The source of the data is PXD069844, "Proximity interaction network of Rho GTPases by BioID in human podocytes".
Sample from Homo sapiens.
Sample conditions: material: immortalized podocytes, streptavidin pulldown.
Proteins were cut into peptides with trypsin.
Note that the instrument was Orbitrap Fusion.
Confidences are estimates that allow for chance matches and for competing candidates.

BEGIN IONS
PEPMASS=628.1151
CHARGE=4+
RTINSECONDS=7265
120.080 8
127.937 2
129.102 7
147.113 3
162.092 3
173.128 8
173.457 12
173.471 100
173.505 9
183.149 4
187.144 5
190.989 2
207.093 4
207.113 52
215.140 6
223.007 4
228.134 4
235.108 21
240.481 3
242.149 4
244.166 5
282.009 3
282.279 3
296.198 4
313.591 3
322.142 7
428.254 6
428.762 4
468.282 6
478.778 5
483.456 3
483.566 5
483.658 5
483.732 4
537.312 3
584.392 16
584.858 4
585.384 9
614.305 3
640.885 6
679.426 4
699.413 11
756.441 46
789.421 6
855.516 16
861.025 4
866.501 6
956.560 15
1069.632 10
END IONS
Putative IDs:
1. SFSPLKEPLTIQVLTVGN(+0.98)ALRPK (prob. 0.98)
Molecular formula: C115H193N29O33
Explained intensity: 55%
Bond coverage: 12 of 22
Protein: A disintegrin and metalloproteinase with thrombospondin motifs 1 (ADAMTS1, Q9UHI8)
Residues: 813-835
Order taken from the database: S1-F2, P4-E7, P8-Q12, A19-R21
Peak assignments:
mz,ion
120.080,Imm-F
129.102,y1-H2O+
147.113,y1+
187.144,internal LT-CO
207.113,a2+
215.140,internal LT
228.134,internal QV
235.108,b2+
242.149,internal IQ
244.166,y2+
322.142,b3+
428.254,y8++
468.282,internal PLKE
478.778,y9++
584.392,y5+
584.858,y11++
699.413,y6+
756.441,y7+
789.421,b7+
855.516,y8+
861.025,y16++
956.560,y9+
1069.632,y10+